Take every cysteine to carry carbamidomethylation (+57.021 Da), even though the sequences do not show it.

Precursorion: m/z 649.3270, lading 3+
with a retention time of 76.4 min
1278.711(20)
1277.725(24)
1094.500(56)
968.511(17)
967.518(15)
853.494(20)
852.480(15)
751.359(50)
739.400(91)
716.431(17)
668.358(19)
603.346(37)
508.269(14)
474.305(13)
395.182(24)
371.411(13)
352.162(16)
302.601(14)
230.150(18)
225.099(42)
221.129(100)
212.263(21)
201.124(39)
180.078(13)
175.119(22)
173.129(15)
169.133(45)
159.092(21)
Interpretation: WAHIQDIDDIAEYTKK (prob. 0.90)
Modified residues: none
Chemical formula: C88H132N22O28
Monoisotopic mass: 1944.9581 Da
Error: +0.5 ppm
Backbone bonds with an ion: 7 of 15
From protein: Inorganic diphosphatase (NMQ05_02830, A0ACD4B822)
Position in protein: 103-118
Peaks accounted for:
Imm-W	159.092
b(3)	395.182
b(4)	508.269
y(5)	668.358
y(6)	739.400
b(6)	751.359
y(7)	852.480
y(8)	967.518
b(9)	1094.500
Another precursor seems to contribute: TFPVHSPVIDHIEVVTR (3+, m/z 649.36): y(1) 175.119, y(4) 474.305, y(5) 603.346, y(6) 716.431, y(7) 853.494, y(11) 1277.725

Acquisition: Sample from Microbacterium sp. Recorded for this sample: strain: Viu2A. Enzyme: trypsin. Mass spectrometer: Q Exactive HF.